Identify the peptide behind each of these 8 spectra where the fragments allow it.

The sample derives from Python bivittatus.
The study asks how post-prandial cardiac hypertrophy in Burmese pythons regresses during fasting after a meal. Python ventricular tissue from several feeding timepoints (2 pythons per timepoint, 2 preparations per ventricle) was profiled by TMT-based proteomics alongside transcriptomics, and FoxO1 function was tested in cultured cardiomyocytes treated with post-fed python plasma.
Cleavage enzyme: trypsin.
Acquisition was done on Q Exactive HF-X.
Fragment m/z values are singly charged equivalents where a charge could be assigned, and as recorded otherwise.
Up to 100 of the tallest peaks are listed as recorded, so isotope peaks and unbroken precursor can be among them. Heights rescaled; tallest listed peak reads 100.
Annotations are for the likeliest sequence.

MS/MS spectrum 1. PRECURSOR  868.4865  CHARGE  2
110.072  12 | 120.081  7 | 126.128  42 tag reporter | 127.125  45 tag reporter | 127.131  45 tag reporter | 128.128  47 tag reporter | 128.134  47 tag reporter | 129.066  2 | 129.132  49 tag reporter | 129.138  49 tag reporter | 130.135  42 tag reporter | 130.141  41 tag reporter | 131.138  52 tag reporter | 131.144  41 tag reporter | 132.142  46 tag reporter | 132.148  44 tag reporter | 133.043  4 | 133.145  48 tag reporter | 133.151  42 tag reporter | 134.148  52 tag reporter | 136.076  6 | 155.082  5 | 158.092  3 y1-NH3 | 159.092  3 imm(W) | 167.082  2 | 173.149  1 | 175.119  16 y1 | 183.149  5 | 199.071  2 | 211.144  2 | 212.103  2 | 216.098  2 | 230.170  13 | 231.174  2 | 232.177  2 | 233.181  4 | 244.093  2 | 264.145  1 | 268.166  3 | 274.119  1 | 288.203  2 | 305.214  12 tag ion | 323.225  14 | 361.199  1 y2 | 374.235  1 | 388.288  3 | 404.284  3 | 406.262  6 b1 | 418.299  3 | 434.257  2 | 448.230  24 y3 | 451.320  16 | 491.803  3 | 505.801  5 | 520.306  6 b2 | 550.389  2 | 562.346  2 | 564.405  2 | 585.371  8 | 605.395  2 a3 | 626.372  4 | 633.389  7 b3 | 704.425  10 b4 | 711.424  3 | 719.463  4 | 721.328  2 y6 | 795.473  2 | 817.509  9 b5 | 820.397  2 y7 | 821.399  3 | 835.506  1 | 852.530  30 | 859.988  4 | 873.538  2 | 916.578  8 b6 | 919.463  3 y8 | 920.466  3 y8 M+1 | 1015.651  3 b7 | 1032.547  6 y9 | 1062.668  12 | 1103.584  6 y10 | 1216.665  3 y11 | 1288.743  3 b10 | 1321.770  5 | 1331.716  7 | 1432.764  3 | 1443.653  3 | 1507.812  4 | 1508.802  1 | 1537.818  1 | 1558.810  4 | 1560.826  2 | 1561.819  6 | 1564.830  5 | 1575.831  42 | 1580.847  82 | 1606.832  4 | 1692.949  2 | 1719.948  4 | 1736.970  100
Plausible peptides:
#1 [TMTpro]-TNLALVVGTN[Deamidated]SWR: confident

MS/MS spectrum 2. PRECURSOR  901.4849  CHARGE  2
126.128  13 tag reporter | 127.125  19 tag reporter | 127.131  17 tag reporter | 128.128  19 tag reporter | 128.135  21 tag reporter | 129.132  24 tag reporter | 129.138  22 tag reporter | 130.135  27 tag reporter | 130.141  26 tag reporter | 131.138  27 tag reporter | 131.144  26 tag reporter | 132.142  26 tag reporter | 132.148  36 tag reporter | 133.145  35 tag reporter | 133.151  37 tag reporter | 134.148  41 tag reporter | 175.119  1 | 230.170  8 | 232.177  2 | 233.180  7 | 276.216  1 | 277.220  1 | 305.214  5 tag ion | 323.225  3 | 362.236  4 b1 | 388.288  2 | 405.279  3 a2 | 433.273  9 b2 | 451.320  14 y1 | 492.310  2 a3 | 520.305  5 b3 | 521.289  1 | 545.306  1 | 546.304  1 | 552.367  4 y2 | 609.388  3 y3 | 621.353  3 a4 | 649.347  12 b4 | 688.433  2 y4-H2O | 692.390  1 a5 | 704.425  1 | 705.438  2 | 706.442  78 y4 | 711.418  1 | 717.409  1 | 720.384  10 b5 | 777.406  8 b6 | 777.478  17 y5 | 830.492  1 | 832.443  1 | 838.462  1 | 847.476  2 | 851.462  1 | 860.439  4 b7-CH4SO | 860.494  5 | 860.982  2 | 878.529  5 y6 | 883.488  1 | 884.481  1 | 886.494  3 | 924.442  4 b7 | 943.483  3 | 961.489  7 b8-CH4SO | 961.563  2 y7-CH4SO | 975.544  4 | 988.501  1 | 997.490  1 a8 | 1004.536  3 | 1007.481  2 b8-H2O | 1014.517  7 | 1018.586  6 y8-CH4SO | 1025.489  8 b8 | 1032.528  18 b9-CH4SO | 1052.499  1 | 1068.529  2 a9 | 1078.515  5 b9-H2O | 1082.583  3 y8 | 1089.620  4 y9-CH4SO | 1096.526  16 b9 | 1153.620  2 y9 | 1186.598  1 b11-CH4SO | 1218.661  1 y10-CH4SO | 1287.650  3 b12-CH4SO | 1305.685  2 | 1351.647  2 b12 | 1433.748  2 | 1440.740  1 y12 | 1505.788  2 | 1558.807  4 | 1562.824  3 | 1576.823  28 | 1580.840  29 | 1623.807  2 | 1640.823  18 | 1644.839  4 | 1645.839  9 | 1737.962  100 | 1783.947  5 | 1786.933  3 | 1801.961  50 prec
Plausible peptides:
#1 [TMTpro]-GASQ[Deamidated]AGM[Oxidation]TAPGTK[TMTpro]: confident

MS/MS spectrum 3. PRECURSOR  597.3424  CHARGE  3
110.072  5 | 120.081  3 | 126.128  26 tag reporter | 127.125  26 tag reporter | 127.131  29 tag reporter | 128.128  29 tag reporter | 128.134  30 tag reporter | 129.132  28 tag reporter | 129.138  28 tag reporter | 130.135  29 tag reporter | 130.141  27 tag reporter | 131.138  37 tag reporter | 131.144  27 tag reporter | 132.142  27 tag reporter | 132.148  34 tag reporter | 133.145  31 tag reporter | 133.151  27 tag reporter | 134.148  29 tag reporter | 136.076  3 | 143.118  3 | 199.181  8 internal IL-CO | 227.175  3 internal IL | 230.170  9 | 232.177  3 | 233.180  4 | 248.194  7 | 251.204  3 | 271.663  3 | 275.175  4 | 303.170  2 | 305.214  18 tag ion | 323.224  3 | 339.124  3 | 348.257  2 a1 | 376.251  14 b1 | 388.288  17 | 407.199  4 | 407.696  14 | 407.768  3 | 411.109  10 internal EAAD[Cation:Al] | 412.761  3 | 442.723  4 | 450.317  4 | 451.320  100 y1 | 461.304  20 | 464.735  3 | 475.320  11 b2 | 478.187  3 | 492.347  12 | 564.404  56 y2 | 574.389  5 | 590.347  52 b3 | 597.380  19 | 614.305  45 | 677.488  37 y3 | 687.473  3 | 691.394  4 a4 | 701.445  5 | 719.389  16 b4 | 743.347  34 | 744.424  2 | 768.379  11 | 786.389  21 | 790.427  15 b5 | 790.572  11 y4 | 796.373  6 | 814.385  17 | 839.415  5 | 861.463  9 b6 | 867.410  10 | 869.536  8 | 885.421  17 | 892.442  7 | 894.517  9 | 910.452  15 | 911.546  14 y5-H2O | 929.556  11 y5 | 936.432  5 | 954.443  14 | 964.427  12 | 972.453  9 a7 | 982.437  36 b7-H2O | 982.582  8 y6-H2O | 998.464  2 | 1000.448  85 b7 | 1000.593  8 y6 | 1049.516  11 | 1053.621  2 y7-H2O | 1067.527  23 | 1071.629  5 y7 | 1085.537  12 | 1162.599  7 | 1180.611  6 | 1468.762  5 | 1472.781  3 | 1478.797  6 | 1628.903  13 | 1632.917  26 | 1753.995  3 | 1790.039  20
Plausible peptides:
#1 [TMTpro]-AVDEAADILLK[TMTpro] with an aluminium ion in place of three protons (+23.958 Da) (unlocalised): fairly confident

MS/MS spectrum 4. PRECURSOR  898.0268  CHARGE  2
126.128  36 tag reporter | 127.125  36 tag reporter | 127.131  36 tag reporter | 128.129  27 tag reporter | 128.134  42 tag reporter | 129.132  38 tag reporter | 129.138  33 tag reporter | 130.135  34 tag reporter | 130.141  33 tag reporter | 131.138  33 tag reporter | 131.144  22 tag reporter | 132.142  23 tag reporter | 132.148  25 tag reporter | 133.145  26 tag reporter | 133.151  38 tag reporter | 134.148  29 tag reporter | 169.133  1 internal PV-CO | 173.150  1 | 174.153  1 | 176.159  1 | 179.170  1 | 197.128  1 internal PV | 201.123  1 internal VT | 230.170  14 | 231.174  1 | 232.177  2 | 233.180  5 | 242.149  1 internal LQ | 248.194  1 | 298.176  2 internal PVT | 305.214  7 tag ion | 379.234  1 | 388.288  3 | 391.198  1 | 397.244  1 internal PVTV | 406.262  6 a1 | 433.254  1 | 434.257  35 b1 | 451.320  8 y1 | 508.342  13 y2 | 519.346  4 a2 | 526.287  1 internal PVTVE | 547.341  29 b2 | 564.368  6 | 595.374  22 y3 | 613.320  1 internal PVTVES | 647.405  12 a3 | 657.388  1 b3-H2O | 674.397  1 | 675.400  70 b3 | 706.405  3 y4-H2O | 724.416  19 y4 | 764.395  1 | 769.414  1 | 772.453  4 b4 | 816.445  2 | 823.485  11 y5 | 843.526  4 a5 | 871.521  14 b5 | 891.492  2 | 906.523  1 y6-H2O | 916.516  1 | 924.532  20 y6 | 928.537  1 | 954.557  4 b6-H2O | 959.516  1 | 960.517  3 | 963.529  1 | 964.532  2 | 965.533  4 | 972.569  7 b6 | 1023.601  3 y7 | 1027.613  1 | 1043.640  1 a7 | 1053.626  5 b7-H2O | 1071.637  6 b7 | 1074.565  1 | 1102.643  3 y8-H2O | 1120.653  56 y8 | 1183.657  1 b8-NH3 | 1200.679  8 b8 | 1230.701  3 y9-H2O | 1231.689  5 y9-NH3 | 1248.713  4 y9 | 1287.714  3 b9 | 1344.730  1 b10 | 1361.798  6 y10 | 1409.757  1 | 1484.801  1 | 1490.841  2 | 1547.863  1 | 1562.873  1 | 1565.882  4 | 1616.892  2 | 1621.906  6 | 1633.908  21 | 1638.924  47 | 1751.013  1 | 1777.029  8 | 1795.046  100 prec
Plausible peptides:
#1 [TMTpro]-ELQPVTVESGK[TMTpro]: confident

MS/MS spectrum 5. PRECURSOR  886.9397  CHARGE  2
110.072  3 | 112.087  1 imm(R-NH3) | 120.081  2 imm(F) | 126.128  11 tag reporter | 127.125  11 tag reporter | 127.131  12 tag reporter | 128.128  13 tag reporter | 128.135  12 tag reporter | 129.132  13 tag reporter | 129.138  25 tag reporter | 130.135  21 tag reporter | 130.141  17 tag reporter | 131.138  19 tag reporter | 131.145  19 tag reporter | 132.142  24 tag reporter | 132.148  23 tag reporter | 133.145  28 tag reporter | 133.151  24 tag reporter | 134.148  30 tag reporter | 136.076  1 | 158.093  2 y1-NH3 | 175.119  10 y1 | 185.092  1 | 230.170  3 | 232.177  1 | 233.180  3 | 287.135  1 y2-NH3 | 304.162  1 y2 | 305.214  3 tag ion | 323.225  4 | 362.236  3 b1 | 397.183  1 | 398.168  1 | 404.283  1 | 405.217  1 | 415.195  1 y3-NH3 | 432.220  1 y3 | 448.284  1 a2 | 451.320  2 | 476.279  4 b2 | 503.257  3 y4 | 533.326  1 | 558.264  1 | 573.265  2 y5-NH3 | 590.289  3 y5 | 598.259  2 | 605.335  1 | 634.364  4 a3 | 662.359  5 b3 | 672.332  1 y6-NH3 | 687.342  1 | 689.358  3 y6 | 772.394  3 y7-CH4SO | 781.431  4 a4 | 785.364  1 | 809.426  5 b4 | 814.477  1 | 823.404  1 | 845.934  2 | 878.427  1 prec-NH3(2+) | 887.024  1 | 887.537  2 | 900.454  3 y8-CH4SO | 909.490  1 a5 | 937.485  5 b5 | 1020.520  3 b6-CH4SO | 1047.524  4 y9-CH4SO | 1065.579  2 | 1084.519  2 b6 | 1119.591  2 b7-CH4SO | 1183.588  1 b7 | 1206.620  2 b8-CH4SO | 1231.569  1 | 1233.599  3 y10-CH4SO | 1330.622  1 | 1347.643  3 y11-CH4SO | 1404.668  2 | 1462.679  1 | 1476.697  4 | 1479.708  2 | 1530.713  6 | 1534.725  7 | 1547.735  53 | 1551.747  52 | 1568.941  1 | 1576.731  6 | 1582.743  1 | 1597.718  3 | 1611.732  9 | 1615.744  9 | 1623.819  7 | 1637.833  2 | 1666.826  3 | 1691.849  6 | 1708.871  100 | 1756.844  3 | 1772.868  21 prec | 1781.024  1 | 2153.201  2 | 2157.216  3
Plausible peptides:
#1 [TMTpro]-GNWFQM[Oxidation]VSAQER: fairly confident

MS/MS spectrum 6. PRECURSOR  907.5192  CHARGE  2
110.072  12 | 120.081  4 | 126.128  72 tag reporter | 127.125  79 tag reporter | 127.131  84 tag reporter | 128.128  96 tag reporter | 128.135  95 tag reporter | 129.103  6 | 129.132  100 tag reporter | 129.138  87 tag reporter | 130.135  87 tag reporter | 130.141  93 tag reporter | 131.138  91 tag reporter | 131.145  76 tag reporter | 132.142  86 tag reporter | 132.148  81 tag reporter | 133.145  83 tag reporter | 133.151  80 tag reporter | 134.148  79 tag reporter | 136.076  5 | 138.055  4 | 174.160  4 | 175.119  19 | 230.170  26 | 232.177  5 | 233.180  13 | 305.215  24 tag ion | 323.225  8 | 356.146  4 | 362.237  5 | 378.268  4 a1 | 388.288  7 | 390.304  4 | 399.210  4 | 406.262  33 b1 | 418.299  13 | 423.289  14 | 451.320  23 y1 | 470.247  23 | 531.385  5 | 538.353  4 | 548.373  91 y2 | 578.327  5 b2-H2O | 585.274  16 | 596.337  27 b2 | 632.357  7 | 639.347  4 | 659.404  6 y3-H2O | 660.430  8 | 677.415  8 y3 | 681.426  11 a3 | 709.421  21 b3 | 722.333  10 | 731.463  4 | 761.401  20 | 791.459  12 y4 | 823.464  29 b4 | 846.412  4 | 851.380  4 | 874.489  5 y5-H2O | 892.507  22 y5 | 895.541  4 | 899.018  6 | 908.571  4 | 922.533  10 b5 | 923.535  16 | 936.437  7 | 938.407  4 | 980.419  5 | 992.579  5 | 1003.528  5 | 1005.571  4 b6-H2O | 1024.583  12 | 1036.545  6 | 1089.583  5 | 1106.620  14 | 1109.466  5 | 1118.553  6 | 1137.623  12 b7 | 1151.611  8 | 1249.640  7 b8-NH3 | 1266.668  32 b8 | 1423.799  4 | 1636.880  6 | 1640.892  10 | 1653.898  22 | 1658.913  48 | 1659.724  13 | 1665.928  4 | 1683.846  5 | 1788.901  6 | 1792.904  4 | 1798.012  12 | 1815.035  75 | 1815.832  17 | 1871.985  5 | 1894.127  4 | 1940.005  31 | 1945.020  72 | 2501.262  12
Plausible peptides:
#1 [TMTpro]-TW[Trp->Kynurenin]INVTNEPK[TMTpro]: fairly confident

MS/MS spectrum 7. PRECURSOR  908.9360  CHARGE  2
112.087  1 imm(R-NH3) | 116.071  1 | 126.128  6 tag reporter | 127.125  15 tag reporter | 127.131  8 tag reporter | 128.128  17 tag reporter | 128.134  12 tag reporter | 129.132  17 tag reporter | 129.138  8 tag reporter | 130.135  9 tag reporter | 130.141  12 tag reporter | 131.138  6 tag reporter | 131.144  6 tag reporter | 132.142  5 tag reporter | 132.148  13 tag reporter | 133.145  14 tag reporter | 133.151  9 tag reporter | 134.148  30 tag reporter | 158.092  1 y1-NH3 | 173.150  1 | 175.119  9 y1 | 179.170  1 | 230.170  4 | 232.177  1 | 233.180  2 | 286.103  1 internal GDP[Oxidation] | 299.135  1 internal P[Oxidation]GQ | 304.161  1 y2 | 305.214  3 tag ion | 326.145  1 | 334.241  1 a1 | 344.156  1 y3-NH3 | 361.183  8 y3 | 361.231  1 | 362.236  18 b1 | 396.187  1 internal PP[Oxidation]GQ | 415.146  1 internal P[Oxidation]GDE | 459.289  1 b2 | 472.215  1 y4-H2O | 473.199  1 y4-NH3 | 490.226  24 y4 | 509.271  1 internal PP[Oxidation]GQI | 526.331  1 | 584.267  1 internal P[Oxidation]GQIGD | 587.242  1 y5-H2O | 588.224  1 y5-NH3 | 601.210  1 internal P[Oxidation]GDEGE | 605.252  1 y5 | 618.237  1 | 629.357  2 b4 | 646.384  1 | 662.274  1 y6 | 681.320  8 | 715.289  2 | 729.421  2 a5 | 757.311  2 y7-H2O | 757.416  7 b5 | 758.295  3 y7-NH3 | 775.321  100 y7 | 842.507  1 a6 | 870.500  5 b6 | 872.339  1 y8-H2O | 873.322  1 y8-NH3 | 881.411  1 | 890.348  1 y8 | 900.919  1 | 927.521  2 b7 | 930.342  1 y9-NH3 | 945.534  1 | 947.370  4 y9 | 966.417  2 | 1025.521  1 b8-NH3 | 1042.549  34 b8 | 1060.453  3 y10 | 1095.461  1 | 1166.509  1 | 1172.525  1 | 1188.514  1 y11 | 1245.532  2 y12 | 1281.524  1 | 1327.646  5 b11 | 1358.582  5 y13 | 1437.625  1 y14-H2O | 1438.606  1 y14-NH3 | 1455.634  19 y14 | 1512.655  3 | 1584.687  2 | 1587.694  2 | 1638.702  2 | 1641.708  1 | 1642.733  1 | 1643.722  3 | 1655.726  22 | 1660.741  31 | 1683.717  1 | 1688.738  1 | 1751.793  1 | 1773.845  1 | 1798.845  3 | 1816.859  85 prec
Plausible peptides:
#1 [TMTpro]-GPP[Oxidation]GQIGDP[Oxidation]GDEGER: leaning

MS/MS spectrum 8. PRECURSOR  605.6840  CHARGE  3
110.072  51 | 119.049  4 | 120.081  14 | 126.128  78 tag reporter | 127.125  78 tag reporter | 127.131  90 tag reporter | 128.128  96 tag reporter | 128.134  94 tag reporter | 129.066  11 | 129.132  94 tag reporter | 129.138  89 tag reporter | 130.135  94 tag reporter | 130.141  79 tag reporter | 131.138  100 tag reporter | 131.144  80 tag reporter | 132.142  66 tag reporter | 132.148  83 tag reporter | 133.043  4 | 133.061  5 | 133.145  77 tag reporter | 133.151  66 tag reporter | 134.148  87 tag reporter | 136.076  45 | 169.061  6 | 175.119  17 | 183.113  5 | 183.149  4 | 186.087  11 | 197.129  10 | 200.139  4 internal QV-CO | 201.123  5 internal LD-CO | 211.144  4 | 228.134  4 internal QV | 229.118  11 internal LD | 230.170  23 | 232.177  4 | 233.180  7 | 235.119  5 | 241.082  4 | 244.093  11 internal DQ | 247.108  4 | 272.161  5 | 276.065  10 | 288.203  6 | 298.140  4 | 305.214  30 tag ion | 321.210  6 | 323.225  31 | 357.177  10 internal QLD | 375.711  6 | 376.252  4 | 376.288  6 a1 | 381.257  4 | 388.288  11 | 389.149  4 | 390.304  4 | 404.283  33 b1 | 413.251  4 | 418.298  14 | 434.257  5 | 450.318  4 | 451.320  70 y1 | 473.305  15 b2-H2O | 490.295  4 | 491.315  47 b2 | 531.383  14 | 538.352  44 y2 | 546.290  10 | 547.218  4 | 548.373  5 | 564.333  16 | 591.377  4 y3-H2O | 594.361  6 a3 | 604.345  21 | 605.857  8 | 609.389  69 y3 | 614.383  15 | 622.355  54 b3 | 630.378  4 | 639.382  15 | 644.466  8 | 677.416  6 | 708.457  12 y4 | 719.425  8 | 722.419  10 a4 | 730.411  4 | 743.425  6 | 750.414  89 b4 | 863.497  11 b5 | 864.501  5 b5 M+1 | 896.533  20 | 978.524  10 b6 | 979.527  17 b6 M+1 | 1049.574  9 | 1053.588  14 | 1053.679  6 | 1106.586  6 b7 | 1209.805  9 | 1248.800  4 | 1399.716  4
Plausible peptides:
#1 [TMTpro]-VSMQLDQVASK[TMTpro] as its M+1 isotope: confident